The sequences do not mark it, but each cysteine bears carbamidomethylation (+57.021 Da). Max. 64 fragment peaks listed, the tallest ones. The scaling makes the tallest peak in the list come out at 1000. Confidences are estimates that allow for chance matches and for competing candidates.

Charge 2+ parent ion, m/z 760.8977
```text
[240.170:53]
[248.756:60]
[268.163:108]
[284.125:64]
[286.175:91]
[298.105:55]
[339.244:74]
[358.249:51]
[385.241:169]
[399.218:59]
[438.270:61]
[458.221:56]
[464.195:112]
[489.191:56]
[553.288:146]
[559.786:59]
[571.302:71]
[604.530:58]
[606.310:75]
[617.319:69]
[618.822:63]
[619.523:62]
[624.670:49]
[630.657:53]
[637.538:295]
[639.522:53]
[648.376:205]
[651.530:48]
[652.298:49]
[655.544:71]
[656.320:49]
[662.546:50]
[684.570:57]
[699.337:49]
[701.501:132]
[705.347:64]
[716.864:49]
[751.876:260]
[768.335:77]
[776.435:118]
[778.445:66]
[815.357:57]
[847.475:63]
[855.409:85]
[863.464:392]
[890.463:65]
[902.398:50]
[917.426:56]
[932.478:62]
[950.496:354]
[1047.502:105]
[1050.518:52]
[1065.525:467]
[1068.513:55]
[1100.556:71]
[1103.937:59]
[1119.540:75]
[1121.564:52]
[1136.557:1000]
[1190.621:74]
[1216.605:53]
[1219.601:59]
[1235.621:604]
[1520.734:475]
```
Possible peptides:
  ATIVADSSQQVVFR - very high, 99%
Theoretical neutral mass: 1519.7995 Da; Explained intensity: 55%; Observed mass: 1519.781 Da; Order not fixed by the main ion series: A1-I3, Q10-V11, V12-R14
Annotated peaks: y5 = 648.376, y6 = 776.435, y7 = 863.464, y8 = 950.496, y9 = 1065.525, y10 = 1136.557, y11 = 1235.621, b3 = 286.175, b4 = 385.241, b6 = 571.302, b11 = 1100.556, y8-H2O = 932.478, y9-H2O = 1047.502, y10-NH3 = 1119.540, y13-NH3^2 = 716.864, b3-H2O = 268.163, b5-H2O = 438.270, b6-H2O = 553.288, b9-H2O = 855.409, internal IVAD = 399.218

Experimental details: The protein sample was treated with trypsin for digestion. These spectra were measured on timsTOF Pro.